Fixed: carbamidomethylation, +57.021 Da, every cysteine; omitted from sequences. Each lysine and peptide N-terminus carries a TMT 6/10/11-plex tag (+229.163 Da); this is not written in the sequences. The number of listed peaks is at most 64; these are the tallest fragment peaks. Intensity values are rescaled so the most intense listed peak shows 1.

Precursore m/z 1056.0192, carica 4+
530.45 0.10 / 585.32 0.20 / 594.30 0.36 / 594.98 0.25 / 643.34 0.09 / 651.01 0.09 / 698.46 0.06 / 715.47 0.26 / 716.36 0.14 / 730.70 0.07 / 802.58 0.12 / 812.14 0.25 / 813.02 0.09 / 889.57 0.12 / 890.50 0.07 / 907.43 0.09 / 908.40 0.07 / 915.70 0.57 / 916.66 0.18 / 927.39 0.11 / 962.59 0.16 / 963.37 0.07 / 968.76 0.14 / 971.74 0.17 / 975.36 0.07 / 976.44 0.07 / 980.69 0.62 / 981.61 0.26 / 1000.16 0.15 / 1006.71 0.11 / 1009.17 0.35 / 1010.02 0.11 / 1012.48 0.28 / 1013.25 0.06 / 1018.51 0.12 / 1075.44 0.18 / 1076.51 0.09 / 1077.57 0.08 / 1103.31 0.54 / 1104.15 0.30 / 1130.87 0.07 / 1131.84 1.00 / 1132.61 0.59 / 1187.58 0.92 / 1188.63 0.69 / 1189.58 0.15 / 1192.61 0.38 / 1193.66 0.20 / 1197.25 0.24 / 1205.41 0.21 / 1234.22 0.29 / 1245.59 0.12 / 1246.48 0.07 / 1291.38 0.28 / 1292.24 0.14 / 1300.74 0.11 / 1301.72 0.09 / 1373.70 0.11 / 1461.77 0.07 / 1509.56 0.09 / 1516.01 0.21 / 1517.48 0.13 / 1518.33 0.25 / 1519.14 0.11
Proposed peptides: {"TLSAISSSTDPTSYDGFGPFMPGFDIIPYNDLPALER": 0.99}
Modified residues: only the fixed ones; Chemical formula: C189[13C]4H287N42[15N]O61S; Calculated mass: 4220.0503 Da; Bonds covered: 15 of 36; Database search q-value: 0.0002; Taxon: Homo sapiens; Precursor neutral mass: 4220.048 Da; Stretches of unproven order: T1-I5, T9-D10, P11-Y14, D15-G16, P19-M21, P22-I26, P28-Y29, N30-D31, P33-R37
Labelled peaks:
585.32: y5
594.30: y10^2
651.01: y11^2
698.46: y6
715.47: b5
716.36: b5 isotope
802.58: b6
889.57: b7
890.50: b7 isotope
915.70: y16^2
927.39: y8
976.44: b8
1000.16: b18-18^2
1009.17: b18^2
1103.31: y19^2
1131.84: y20^2
1187.58: y10
1188.63: y10 isotope
1192.61: b10
1193.66: b10 isotope
1205.41: y21^2
1291.38: y23^2
1300.74: y11
1301.72: y11 isotope

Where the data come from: Source organism: Homo sapiens. Protease for the digest: trypsin. Run on Orbitrap Fusion Lumos, fragmented with CID. Fragment tolerance: 0.5 m/z.